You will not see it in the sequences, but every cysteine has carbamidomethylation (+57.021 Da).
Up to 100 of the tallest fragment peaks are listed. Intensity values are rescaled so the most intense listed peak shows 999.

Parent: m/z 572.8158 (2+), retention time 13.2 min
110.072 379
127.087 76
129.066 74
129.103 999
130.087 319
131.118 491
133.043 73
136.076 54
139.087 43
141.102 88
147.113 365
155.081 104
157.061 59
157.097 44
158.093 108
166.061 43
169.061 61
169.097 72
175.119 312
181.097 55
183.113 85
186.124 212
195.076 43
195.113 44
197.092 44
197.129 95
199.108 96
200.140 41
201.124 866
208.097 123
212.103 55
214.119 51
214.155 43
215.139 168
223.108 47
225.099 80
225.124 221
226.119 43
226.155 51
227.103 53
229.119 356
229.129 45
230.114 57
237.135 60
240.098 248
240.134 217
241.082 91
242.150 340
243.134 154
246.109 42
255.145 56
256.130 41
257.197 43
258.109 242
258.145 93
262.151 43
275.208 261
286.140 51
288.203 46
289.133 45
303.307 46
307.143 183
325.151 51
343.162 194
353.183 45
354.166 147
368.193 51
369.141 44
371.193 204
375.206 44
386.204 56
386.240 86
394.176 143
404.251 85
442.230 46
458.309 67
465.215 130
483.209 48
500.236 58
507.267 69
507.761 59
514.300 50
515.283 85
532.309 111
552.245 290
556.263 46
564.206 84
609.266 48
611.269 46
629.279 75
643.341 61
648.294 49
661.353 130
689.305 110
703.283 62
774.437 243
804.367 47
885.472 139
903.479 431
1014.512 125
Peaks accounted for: 147.11 y1, 275.21 y2, 404.25 y3, 532.31 y4, 661.35 y5, 774.44 y6, 903.48 y7, 242.15 b2, 371.19 b3, 129.10 y1-H2O, 130.09 y1-NH3, 257.20 y2-H2O, 386.24 y3-H2O, 514.30 y4-H2O, 515.28 y4-NH3, 258.15 y4-NH3++, 643.34 y5-H2O, 885.47 y7-H2O, 1014.51 y8-NH3, 507.27 y8-H2O++, 507.76 y8-NH3++, 225.12 b2-NH3, 353.18 b3-H2O, 354.17 b3-NH3, 214.16 a2, 368.19 QEK-H2O internal, 386.20 QEK internal, 500.24 QELE internal
Interpretation: LQELEQEKK
Reliability: firm
Calculated monoisotopic mass: 1143.6136 Da
Intensity explained: 38%
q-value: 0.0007
Protein: LIM domain only 7 (Lmo7, A0AAQ4VMW3)
Neutral mass: 1143.617 Da

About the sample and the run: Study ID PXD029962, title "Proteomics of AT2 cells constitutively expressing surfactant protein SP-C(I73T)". Species: Mus musculus. Cleaved with trypsin. Tandem mass spectra were obtained on Q Exactive HF by means of HCD fragmentation.